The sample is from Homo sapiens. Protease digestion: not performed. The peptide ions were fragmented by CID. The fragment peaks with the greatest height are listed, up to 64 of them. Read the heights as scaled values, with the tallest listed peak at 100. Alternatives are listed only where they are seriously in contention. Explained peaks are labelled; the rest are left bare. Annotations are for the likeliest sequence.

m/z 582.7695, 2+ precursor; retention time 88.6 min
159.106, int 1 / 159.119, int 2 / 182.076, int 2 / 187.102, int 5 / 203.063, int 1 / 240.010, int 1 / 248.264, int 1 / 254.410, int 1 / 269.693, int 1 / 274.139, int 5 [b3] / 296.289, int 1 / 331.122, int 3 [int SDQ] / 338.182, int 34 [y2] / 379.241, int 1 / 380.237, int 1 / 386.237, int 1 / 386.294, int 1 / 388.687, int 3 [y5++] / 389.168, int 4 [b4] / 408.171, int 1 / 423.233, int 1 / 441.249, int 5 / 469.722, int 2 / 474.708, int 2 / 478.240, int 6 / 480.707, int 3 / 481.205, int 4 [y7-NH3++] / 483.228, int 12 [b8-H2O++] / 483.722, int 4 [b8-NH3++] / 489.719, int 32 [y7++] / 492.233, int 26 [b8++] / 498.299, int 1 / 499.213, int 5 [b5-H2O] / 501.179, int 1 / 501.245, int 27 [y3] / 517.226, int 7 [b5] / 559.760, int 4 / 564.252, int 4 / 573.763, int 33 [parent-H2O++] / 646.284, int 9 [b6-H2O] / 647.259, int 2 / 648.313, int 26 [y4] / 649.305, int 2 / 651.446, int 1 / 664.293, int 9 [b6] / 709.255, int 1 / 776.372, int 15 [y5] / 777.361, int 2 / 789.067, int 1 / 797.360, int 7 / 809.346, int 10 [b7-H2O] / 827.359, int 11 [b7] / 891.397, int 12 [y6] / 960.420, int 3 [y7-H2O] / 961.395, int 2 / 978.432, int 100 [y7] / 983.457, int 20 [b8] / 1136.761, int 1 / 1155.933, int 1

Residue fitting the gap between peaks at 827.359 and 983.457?
The peaks are 156.098 apart, matching arginine (R) with residue mass 156.101.

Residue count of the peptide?
9 residues.

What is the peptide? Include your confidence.
SVSDQFYRY
Estimated confidence: 0.99

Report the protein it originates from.
Eukaryotic translation initiation factor 5 (EIF5, P55010), residues 8 to 16.

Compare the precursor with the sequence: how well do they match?
Calculation gives m/z 582.7696, hence an error of -0.2 ppm.

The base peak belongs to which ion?
m/z 978.432 is labelled y7, which refers to the last 7 residues (SDQFYRY), charge 1+.

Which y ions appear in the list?
y2, y3, y4, y5, y6 and y7.